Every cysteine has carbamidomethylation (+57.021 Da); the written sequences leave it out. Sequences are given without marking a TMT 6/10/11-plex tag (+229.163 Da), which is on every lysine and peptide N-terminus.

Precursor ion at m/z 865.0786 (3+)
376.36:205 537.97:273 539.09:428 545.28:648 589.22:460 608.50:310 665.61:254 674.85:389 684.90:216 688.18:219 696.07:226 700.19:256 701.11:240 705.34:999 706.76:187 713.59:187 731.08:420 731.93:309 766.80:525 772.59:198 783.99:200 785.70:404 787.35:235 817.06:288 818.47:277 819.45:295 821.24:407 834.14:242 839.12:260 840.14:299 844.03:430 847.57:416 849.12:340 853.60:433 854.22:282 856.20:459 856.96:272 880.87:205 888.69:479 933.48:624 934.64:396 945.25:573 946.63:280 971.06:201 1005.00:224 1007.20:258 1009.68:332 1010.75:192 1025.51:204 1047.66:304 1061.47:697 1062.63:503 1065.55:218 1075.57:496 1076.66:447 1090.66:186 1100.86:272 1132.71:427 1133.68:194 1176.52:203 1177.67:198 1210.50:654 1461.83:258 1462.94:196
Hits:
* WEQMEAATGDLAQDLCEQLR (90%)
PTMs: only the fixed ones
Chemical formula: C106[13C]4H174N29[15N]O38S2
Precursor mass error: -0.4 ppm
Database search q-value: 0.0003
From protein: AAA ATPase midasin (PAPYR_4090, A0ABQ8UKG5)
Location: 6924-6943
Residues the ladder does not order: W1-A7, G9-D10, Q13-D14, C16-L19
Annotation: 545.28 (y4 or b2), 674.85 (b10^2+), 705.34 (y5), 766.80 (b12^2+), 787.35 (b4-NH3), 818.47 (y6), 888.69 (b14^2+), 933.48 (y7 or b5), 945.25 (b15^2+), 1061.47 (y8), 1062.63 (y8 M+1), 1075.57 (b7), 1132.71 (y9), 1133.68 (y9 M+1), 1176.52 (b8), 1210.50 (b19^2+), 1461.83 (b11), 1462.94 (b11 M+1)

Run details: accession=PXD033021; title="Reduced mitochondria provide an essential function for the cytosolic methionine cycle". Derived from Paratrimastix pyriformis. The sample: material: cells; tmt channels: differential centrifugation subcellular fractions (LOPIT). The protease here was trypsin. Precursors were fragmented using CID; instrument: Orbitrap Fusion. Fragment masses are of low resolution, good to about 0.5 m/z.